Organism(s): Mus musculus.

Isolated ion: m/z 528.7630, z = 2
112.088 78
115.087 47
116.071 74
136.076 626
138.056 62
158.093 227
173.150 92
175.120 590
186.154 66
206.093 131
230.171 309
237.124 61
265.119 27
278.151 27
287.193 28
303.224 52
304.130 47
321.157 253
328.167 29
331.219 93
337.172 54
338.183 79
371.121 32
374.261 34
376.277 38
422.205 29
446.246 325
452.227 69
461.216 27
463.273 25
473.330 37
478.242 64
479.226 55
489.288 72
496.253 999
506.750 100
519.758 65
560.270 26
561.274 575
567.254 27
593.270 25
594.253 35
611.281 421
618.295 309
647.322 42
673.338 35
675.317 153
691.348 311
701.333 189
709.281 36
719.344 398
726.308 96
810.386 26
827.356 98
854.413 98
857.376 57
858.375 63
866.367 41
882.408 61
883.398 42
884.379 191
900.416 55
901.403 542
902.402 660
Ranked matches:
- (tmt)-TDN(deam)GTYR, probability 99%
Measured neutral mass: 1055.511 Da
Annotation:
112.088 78 Imm-R-NH3
115.087 47 unassigned
116.071 74 unassigned
136.076 626 Imm-Y
138.056 62 unassigned
158.093 227 y1-NH3
173.150 92 unassigned
175.120 590 y1
186.154 66 unassigned
206.093 131 unassigned
230.171 309 cleaved tag
237.124 61 TY-CO internal
265.119 27 TY internal
278.151 27 unassigned
287.193 28 unassigned
303.224 52 a1
304.130 47 unassigned
321.157 253 y2-NH3
328.167 29 unassigned
331.219 93 b1
337.172 54 unassigned
338.183 79 y2
371.121 32 unassigned
374.261 34 unassigned
376.277 38 unassigned
422.205 29 y3-NH3
446.246 325 b2
452.227 69 unassigned
461.216 27 unassigned
463.273 25 unassigned
473.330 37 unassigned
478.242 64 y4-H2O
479.226 55 y4-NH3
489.288 72 unassigned
496.253 999 y4
506.750 100 unassigned
519.758 65 parent-H2O^2
560.270 26 unassigned
561.274 575 b3
567.254 27 unassigned
593.270 25 y5-H2O
594.253 35 y5-NH3
611.281 421 y5
618.295 309 b4
647.322 42 unassigned
673.338 35 unassigned
675.317 153 unassigned
691.348 311 a5
701.333 189 b5-H2O
709.281 36 y6-NH3
719.344 398 b5
726.308 96 y6
810.386 26 unassigned
827.356 98 unassigned
854.413 98 a6
857.376 57 unassigned
858.375 63 unassigned
866.367 41 unassigned
882.408 61 b6
883.398 42 b6 isotope
884.379 191 unassigned
900.416 55 unassigned
901.403 542 unassigned
902.402 660 unassigned